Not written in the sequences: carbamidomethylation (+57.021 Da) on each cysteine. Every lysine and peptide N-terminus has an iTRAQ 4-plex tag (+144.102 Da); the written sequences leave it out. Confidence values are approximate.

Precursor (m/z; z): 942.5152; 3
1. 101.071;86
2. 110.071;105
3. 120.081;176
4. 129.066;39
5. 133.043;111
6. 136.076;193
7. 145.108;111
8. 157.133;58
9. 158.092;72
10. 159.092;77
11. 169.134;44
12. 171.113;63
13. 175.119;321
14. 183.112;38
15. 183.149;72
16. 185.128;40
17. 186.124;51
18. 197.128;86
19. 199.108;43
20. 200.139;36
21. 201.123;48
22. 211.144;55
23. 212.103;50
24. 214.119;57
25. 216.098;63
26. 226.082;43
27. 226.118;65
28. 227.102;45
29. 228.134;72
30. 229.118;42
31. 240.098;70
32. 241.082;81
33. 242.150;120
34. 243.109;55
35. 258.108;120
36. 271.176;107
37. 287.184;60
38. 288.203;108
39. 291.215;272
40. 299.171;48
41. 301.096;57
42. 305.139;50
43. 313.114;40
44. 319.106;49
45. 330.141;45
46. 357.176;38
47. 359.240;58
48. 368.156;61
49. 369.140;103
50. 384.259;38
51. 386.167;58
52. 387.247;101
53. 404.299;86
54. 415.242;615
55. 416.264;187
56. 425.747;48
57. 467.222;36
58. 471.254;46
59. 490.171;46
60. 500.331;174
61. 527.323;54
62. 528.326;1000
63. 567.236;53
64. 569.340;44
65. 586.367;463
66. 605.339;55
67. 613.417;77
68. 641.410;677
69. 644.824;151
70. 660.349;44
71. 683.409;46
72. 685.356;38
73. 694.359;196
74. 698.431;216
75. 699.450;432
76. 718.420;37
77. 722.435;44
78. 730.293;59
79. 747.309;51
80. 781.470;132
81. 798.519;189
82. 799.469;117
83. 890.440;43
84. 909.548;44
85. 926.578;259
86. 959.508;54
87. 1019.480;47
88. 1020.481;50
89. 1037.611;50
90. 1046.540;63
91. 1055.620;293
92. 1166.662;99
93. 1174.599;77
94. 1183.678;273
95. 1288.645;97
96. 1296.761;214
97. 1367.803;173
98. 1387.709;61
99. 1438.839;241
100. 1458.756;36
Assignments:
y1: 175.119
y2: 288.203
y3: 359.240
y4: 416.264
y6: 586.367
y7: 699.450
y8: 798.519
y9: 926.578
y10: 1055.620
y11: 1183.678
y12: 1296.761
y13: 1367.803
y14: 1438.839
b2: 287.184
b3: 415.242
b4: 528.326
b5: 641.410
b6: 698.431
b8: 959.508
b9: 1046.540
b10: 1174.599
b11: 1288.645
b12: 1387.709
b13: 1458.756
y1-NH3: 158.092
y2-NH3: 271.176
y6-NH3: 569.340
y9-NH3: 909.548
y10-H2O: 1037.611
y11-NH3: 1166.662
b7-H2O: 781.470
a3: 387.247
a4: 500.331
a5: 613.417
GA internal: 129.066
AI-CO internal: 157.133
IG internal: 171.113
AI internal: 185.128
NV-CO internal: 186.124
QV-CO internal: 200.139
NV internal: 214.119
SQ internal: 216.098
QV internal: 228.134
QE-H2O internal: 240.098
QL internal: 242.150
QN internal: 243.109
QE internal: 258.108
GLGA internal: 299.171
GTC-H2O internal: 301.096
GTC internal: 319.106
SQN internal: 330.141
EQV internal: 357.176
QEQ-H2O internal: 368.156
QEQ internal: 386.167
CSQN internal: 490.171
imm. Q: 101.071
imm. C(cam): 133.043
whole tag: 145.108
Possible identities:
#1 AAQLIGTCSQNVAAIQEQVLGLGALR: very strong
Cleavages seen: 22 of 25
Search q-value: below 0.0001
Observed mass: 2824.524 Da
Order not shown by the fragments: A1-A2, T7-C8, G21-L22

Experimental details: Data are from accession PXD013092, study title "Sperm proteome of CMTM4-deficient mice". The specimen is from Mus musculus. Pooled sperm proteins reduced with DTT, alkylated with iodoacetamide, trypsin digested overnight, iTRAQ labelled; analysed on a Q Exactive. The sample: material: sperm; itraq mix: Cmtm4 knockout and wild type. The sample was digested using trypsin. Instrument: Q Exactive.